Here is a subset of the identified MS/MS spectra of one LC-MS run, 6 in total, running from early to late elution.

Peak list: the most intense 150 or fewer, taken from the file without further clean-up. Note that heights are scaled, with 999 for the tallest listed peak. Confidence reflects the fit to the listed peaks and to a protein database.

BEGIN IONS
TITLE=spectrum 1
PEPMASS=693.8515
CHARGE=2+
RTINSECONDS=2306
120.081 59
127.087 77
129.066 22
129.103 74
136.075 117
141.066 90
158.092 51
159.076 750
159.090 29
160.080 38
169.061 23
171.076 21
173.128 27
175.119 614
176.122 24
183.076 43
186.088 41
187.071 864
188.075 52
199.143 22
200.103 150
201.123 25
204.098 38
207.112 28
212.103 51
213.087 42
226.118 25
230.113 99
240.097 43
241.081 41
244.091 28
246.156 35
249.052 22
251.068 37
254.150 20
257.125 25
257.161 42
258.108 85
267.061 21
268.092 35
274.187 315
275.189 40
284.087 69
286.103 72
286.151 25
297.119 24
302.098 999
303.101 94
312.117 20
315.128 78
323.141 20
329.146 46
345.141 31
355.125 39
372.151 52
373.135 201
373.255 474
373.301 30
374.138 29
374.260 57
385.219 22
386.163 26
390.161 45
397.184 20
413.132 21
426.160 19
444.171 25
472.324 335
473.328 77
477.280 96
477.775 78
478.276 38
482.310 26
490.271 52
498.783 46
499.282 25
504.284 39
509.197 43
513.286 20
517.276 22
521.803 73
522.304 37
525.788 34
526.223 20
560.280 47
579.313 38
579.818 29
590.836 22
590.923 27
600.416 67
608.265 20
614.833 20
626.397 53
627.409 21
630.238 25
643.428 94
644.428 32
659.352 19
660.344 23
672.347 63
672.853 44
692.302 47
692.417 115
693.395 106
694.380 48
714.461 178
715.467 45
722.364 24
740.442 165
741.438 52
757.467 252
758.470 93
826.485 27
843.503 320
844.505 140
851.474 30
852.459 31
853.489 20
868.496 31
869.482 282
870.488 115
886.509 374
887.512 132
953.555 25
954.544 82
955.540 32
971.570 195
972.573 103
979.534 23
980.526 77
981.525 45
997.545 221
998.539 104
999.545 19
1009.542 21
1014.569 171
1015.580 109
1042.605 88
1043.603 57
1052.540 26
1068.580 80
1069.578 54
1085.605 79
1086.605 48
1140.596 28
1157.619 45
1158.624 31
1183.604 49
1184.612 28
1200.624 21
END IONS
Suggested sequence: DADAQENK[Carbamyl]VVVR
Assignment confidence: 0.90
Annotated peaks: 175.119 (y(1)), 274.187 (y(2)), 373.255 (y(3)), 472.324 (y(4)), 643.428 (y(5)), 757.467 (y(6)), 886.509 (y(7)), 1014.569 (y(8)), 1085.605 (y(9)), 1200.624 (y(10)), 187.071 (b(2)), 302.098 (b(3)), 373.135 (b(4)), 630.238 (b(6)), 158.092 (y(1)-NH3), 257.161 (y(2)-NH3), 626.397 (y(5)-NH3), 740.442 (y(6)-NH3), 868.496 (y(7)-H2O), 869.482 (y(7)-NH3), 997.545 (y(8)-NH3), 498.783 (y(8)-H2O²⁺), 1068.580 (y(9)-NH3), 1183.604 (y(10)-NH3), 169.061 (b(2)-H2O), 284.087 (b(3)-H2O), 355.125 (b(4)-H2O), 159.076 (a(2)), 345.141 (a(4)), 199.143 (int(VV)), 200.103 (int(AQ)), 230.113 (int(QE-CO)), 240.097 (int(QE-H2O)), 244.091 (int(EN)), 258.108 (int(QE)), 286.151 (int(NK[Carbamyl])), 315.128 (int(DAQ)), 329.146 (int(AQE)), 372.151 (int(QEN)), 385.219 (int(NK[Carbamyl]V)), 386.163 (int(ADAQ)), 444.171 (int(DAQE)), 160.080 (a(2) iso1), 176.122 (y(1) iso1), 188.075 (b(2) iso1), 275.189 (y(2) iso1), 303.101 (b(3) iso1), 374.138 (b(4) iso1), 374.260 (y(3) iso1), 473.328 (y(4) iso1), 499.282 (y(8)-H2O²⁺ iso1), 644.428 (y(5) iso1), 758.470 (y(6) iso1), 870.488 (y(7)-NH3 iso1), 887.512 (y(7) iso1), 1015.580 (y(8) iso1), 1069.578 (y(9)-NH3 iso1), 1086.605 (y(9) iso1), 1184.612 (y(10)-NH3 iso1)

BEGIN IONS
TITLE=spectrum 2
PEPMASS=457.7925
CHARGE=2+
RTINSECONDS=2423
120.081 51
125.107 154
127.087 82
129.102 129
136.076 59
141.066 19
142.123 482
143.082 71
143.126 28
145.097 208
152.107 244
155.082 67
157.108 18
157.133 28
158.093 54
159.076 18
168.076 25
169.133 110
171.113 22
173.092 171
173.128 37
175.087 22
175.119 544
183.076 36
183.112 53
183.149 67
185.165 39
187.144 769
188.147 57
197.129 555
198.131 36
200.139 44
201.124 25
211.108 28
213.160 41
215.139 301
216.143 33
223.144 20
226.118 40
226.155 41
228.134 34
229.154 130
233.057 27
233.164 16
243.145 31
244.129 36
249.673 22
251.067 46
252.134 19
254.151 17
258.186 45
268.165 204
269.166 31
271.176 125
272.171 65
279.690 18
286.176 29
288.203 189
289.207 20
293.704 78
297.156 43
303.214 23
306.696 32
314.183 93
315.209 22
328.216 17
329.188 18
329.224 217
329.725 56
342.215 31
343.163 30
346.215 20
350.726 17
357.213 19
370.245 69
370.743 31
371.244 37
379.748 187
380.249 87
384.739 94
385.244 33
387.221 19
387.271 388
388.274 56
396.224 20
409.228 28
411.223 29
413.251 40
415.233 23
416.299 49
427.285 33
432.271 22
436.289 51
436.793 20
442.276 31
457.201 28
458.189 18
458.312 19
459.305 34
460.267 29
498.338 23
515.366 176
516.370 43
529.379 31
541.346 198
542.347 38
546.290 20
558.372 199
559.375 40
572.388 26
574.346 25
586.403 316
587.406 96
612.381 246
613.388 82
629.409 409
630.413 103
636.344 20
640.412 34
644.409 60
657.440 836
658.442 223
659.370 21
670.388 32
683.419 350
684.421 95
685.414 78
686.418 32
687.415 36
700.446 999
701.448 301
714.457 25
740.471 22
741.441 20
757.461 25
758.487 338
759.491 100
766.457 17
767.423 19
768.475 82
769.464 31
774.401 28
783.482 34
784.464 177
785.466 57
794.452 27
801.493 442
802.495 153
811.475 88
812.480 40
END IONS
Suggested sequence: LTAAK[Carbamyl]VIR
Assignment confidence: 0.85
Other possibilities: anything else (prob. 0.15)
Annotated peaks: 175.119 (y(1)), 288.203 (y(2)), 387.271 (y(3)), 558.372 (y(4)), 279.690 (y(4)²⁺), 629.409 (y(5)), 315.209 (y(5)²⁺), 700.446 (y(6)), 350.726 (y(6)²⁺), 801.493 (y(7)), 215.139 (b(2)), 286.176 (b(3)), 357.213 (b(4)), 740.471 (b(7)), 157.108 (y(1)-H2O), 158.093 (y(1)-NH3), 271.176 (y(2)-NH3), 370.245 (y(3)-NH3), 541.346 (y(4)-NH3), 612.381 (y(5)-NH3), 306.696 (y(5)-NH3²⁺), 683.419 (y(6)-NH3), 342.215 (y(6)-NH3²⁺), 783.482 (y(7)-H2O), 784.464 (y(7)-NH3), 197.129 (b(2)-H2O), 268.165 (b(3)-H2O), 187.144 (a(2)), 143.082 (int(AA)), 145.097 (int(TA-CO)), 155.082 (int(TA-H2O)), 173.092 (int(TA)), 185.165 (int(VI-CO)), 213.160 (int(VI)), 226.118 (int(TAA-H2O)), 243.145 (int(AK[Carbamyl])), 244.129 (int(TAA)), 314.183 (int(AAK[Carbamyl])), 413.251 (int(AAK[Carbamyl]V)), 415.233 (int(TAAK[Carbamyl])), 188.147 (a(2) iso1), 198.131 (b(2)-H2O iso1), 216.143 (b(2) iso1), 269.166 (b(3)-H2O iso1), 289.207 (y(2) iso1), 388.274 (y(3) iso1), 542.347 (y(4)-NH3 iso1), 559.375 (y(4) iso1), 613.388 (y(5)-NH3 iso1), 630.413 (y(5) iso1), 684.421 (y(6)-NH3 iso1), 701.448 (y(6) iso1), 785.466 (y(7)-NH3 iso1), 802.495 (y(7) iso1)

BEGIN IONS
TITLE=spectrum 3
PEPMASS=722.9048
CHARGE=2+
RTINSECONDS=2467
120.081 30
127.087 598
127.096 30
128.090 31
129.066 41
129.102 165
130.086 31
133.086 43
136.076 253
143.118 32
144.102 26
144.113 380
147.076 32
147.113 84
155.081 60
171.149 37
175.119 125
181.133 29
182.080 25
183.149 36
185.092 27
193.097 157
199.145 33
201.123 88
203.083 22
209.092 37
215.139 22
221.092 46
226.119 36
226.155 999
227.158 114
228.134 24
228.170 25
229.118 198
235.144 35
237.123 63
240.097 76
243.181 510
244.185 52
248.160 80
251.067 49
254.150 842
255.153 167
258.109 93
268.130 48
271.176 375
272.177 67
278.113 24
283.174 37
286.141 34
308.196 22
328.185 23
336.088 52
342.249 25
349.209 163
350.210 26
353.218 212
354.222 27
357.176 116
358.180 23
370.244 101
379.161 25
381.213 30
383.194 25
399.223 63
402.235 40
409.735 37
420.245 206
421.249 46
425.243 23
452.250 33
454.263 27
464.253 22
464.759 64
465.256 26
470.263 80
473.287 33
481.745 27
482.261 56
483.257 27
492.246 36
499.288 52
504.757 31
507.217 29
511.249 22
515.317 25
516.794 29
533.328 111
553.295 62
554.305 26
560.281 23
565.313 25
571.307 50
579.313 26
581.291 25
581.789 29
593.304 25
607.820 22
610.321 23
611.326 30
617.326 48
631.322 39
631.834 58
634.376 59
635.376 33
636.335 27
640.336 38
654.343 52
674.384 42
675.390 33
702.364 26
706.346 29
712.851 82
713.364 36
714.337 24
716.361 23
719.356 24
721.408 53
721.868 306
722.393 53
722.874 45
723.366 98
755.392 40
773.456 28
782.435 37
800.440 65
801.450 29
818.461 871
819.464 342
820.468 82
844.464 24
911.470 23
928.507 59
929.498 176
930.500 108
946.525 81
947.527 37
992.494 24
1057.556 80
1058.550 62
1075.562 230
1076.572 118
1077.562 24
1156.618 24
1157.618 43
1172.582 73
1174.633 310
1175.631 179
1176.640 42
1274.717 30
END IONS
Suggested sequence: K[Carbamyl]VVEQPSTLATTK
Assignment confidence: 0.90
Annotated peaks: 147.113 (y(1)), 248.160 (y(2)), 349.209 (y(3)), 420.245 (y(4)), 533.328 (y(5)), 634.376 (y(6)), 818.461 (y(8)), 409.735 (y(8)²⁺), 946.525 (y(9)), 1075.562 (y(10)), 1174.633 (y(11)), 271.176 (b(2)), 370.244 (b(3)), 499.288 (b(4)), 129.102 (y(1)-H2O), 130.086 (y(1)-NH3), 402.235 (y(4)-H2O), 515.317 (y(5)-H2O), 928.507 (y(9)-H2O), 929.498 (y(9)-NH3), 464.759 (y(9)-H2O²⁺), 1057.556 (y(10)-H2O), 1156.618 (y(11)-H2O), 254.150 (b(2)-NH3), 353.218 (b(3)-NH3), 482.261 (b(4)-NH3), 610.321 (b(5)-NH3), 144.113 (a(1)), 243.181 (a(2)), 342.249 (a(3)), 171.149 (int(VV-CO)), 185.092 (int(PS)), 199.145 (int(VV)), 201.123 (int(VE-CO)), 215.139 (int(TL)), 226.119 (int(QP)), 229.118 (int(VE)), 240.097 (int(EQ-H2O)), 258.109 (int(EQ)), 268.130 (int(PST-H2O)), 286.141 (int(PST)), 328.185 (int(VVE)), 357.176 (int(VEQ)), 399.223 (int(PSTL)), 470.263 (int(PSTLA)), 571.307 (int(PSTLAT)), 244.185 (a(2) iso1), 255.153 (b(2)-NH3 iso1), 272.177 (b(2) iso1), 350.210 (y(3) iso1), 354.222 (b(3)-NH3 iso1), 358.180 (int(VEQ) iso1), 421.249 (y(4) iso1), 635.376 (y(6) iso1), 819.464 (y(8) iso1), 820.468 (y(8) iso2), 930.500 (y(9)-NH3 iso1), 947.527 (y(9) iso1), 1058.550 (y(10)-H2O iso1), 1076.572 (y(10) iso1), 1175.631 (y(11) iso1), 1176.640 (y(11) iso2)

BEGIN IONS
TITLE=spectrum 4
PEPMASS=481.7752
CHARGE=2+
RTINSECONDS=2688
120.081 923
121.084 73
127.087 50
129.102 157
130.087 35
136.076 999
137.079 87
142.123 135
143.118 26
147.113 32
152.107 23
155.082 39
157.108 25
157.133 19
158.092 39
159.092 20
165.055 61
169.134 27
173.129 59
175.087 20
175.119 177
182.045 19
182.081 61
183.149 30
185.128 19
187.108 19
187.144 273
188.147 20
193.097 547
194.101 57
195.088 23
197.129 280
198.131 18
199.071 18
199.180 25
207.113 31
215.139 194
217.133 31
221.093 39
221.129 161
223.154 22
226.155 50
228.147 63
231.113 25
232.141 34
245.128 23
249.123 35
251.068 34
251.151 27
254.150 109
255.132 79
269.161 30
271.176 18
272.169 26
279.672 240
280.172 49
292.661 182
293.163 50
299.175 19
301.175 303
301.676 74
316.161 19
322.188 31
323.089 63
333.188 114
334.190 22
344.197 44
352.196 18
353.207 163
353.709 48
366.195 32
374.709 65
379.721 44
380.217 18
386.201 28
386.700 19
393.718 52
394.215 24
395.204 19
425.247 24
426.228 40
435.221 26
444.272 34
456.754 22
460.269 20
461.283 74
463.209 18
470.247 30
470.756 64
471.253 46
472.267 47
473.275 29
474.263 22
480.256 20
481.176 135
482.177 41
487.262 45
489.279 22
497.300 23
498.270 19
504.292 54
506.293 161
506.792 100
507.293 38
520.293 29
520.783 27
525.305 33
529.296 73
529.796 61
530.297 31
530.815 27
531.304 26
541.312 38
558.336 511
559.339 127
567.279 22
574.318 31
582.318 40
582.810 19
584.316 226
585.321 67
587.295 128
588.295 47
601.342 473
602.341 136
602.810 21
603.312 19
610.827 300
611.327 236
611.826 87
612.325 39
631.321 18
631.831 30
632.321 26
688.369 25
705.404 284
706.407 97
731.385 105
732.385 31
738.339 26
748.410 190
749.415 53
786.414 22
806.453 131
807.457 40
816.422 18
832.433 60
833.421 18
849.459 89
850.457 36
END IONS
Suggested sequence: ITFPK[Carbamyl]TGR
Assignment confidence: 0.90
Annotated peaks: 175.119 (y(1)), 232.141 (y(2)), 333.188 (y(3)), 504.292 (y(4)), 601.342 (y(5)), 301.175 (y(5)²⁺), 748.410 (y(6)), 374.709 (y(6)²⁺), 849.459 (y(7)), 215.139 (b(2)), 157.108 (y(1)-H2O), 158.092 (y(1)-NH3), 316.161 (y(3)-NH3), 487.262 (y(4)-NH3), 584.316 (y(5)-NH3), 292.661 (y(5)-NH3²⁺), 731.385 (y(6)-NH3), 366.195 (y(6)-NH3²⁺), 832.433 (y(7)-NH3), 197.129 (b(2)-H2O), 344.197 (b(3)-H2O), 187.144 (a(2)), 120.081 (immonium F), 121.084 (immonium F iso1), 188.147 (a(2) iso1), 198.131 (b(2)-H2O iso1), 293.163 (y(5)-NH3²⁺ iso1), 301.676 (y(5)²⁺ iso1), 334.190 (y(3) iso1), 585.321 (y(5)-NH3 iso1), 602.341 (y(5) iso1), 732.385 (y(6)-NH3 iso1), 749.415 (y(6) iso1), 850.457 (y(7) iso1)

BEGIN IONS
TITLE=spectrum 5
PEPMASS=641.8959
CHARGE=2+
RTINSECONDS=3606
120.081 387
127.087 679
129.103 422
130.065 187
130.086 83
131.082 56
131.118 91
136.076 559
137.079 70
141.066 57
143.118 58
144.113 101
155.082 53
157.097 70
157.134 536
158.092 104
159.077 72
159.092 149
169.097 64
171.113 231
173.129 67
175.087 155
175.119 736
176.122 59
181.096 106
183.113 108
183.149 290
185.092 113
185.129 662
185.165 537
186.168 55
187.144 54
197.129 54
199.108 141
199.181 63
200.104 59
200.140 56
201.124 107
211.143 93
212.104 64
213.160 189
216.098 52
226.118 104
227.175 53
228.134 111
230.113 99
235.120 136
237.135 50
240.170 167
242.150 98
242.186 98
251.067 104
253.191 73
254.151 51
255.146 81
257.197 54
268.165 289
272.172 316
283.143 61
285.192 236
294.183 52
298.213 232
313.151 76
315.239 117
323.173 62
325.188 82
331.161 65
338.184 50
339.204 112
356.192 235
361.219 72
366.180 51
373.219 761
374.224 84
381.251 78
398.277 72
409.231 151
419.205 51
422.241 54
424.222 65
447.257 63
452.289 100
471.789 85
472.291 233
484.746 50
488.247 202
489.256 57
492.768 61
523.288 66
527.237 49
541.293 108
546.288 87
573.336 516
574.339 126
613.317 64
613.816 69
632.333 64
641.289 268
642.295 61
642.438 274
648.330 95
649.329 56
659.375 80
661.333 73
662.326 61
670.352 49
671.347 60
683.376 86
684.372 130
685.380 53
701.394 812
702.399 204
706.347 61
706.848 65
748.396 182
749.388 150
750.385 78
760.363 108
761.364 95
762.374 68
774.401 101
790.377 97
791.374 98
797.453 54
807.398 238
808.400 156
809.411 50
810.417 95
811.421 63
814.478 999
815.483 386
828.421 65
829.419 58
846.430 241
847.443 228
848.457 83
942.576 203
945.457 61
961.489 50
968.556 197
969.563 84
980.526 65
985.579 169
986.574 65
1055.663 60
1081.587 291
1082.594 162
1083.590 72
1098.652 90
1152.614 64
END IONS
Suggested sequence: ALLK[Carbamyl]LQTVPTR
Assignment confidence: 0.90
Annotated peaks: 175.119 (y(1)), 373.219 (y(3)), 472.291 (y(4)), 573.336 (y(5)), 701.394 (y(6)), 814.478 (y(7)), 985.579 (y(8)), 185.129 (b(2)), 298.213 (b(3)), 158.092 (y(1)-NH3), 356.192 (y(3)-NH3), 684.372 (y(6)-NH3), 797.453 (y(7)-NH3), 968.556 (y(8)-NH3), 452.289 (b(4)-NH3), 157.134 (a(2)), 398.277 (int(LLK[Carbamyl])), 176.122 (y(1) iso1), 374.224 (y(3) iso1), 574.339 (y(5) iso1), 685.380 (y(6)-NH3 iso1), 702.399 (y(6) iso1), 815.483 (y(7) iso1), 969.563 (y(8)-NH3 iso1), 986.574 (y(8) iso1)

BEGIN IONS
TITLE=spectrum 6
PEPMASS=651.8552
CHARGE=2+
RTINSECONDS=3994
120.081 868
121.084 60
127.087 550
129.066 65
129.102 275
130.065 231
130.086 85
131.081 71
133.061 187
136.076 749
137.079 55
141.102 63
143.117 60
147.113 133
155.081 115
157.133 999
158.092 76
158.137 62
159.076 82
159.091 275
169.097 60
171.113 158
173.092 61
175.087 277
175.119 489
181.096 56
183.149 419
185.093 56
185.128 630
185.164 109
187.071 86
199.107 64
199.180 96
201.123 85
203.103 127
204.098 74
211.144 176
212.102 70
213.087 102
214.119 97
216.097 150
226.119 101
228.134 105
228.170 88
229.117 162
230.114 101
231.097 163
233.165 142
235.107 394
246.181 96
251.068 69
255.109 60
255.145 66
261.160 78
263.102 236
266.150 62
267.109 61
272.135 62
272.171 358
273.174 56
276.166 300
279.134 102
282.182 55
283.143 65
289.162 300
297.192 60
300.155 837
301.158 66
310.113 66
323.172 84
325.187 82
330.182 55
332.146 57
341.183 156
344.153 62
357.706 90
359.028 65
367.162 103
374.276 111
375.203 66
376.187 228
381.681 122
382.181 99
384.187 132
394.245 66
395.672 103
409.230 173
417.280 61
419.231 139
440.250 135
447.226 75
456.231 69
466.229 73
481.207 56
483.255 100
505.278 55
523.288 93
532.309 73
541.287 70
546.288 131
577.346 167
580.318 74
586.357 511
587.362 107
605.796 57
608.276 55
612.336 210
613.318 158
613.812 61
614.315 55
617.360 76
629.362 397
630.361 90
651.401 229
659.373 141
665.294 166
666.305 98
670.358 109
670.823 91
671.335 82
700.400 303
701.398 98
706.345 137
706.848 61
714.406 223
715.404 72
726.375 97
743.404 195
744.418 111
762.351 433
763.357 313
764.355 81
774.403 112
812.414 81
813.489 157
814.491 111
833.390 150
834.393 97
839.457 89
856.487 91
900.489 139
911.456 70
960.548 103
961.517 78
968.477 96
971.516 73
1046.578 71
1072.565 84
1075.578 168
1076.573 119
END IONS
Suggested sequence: ALDFLNPDK[Carbamyl]VK
Assignment confidence: 0.90
Annotated peaks: 147.113 (y(1)), 246.181 (y(2)), 417.280 (y(3)), 532.309 (y(4)), 629.362 (y(5)), 743.404 (y(6)), 856.487 (y(7)), 185.128 (b(2)), 300.155 (b(3)), 447.226 (b(4)), 129.102 (y(1)-H2O), 130.086 (y(1)-NH3), 228.170 (y(2)-H2O), 612.336 (y(5)-NH3), 726.375 (y(6)-NH3), 839.457 (y(7)-NH3), 157.133 (a(2)), 419.231 (a(4)), 325.187 (int(LNP)), 375.203 (int(FLN)), 376.187 (int(LDF)), 384.187 (int(PDK[Carbamyl])), 483.255 (int(PDK[Carbamyl]V)), 120.081 (immonium F), 121.084 (immonium F iso1), 158.137 (a(2) iso1), 301.158 (b(3) iso1), 630.361 (y(5) iso1)

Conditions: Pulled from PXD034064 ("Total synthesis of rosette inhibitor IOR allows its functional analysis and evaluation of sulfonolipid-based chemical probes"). For digestion, trypsin was used.